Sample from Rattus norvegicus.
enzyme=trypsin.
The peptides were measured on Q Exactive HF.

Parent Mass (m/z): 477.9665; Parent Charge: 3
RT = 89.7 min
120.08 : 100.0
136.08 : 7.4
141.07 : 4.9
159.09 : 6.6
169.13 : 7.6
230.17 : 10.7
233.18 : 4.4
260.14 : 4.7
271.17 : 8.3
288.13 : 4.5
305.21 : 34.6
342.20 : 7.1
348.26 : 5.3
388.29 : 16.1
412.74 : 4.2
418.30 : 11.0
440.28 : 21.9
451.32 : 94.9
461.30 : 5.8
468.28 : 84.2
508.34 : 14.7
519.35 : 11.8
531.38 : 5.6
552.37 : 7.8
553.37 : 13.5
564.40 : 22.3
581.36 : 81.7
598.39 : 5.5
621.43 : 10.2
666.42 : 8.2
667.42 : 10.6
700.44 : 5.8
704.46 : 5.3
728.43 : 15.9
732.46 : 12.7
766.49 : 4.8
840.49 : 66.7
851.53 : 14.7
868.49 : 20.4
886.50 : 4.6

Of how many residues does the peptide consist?
Length: 7 residues.

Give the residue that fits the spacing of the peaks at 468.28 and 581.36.
The gap equals 113.08 and corresponds to leucine or isoleucine (L/I), which has a residue mass of 113.08.

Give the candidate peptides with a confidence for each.
  (+304.21)-YLFT(-18.01)GLK(+304.21) [90%]

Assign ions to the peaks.
120.08 immonium F; 136.08 immonium Y; 141.07 T(-18.01)G internal; 288.13 FT(-18.01)G internal; 305.21 cleaved tag; 440.28 a1; 451.32 y1; 468.28 b1; 553.37 a2; 564.40 y2; 581.36 b2; 621.43 y3; 700.44 a3; 704.46 y4; 728.43 b3; 840.49 a5; 851.53 y5; 868.49 b5

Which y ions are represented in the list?
y1, y2, y3, y4 and y5.

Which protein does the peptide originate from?
Ubiquitin carboxyl-terminal hydrolase (Usp14, Q5U2N2), residues 285 to 291.

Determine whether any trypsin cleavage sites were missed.
Zero missed sites.